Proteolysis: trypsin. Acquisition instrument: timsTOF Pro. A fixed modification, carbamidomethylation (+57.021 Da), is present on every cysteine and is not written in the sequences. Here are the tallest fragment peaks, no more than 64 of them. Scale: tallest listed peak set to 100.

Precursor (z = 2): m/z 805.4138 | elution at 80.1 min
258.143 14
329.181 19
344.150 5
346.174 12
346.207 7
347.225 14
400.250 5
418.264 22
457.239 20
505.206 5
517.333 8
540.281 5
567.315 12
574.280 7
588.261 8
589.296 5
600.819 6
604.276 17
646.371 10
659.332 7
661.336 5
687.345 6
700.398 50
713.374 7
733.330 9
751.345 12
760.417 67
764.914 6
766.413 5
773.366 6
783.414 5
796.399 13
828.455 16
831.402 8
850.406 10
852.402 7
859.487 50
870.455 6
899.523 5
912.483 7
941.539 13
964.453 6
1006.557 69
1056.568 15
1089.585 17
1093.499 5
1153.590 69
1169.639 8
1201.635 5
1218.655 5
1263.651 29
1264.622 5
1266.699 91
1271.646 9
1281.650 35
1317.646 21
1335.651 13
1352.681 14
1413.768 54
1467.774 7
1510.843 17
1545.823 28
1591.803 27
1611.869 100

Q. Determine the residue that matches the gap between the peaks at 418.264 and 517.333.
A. Here the gap is 99.069, a match for valine (V) with its residue mass of 99.068.

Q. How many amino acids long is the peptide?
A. A total of 15 residues.

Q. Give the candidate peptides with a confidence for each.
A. SGLAQM(ox)FVNEVASIK (confidence 0.99)

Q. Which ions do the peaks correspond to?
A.
1006.56 → y9
1153.59 → y10
760.42 → y7
859.49 → y8
1281.65 → y11
1263.65 → y11-18
418.26 → y4
457.24 → b5
329.18 → b4
604.28 → b6
1089.59 → y10-64
1352.68 → y12
258.14 → b3
347.23 → y3
1335.65 → y12-17
796.40 → prec-18(2+)
751.35 → b7
850.41 → b8
646.37 → y6
733.33 → b7-18
517.33 → y5
687.35 → b7-64
964.45 → b9
1093.50 → b10
400.25 → y4-18
1264.62 → y11-17

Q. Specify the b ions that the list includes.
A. b3, b4, b5, b6, b7, b8, b9 and b10.

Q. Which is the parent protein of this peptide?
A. Pentraxin family member (LOC113101106, A0A6P6PKW7, Carassius auratus), residues 130 to 144; the same sequence is also encoded elsewhere (other genes: 3).

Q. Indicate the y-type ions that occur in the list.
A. y3, y4, y5, y6, y7, y8, y9, y10, y11 and y12.

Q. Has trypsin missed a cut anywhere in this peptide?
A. Count: 0.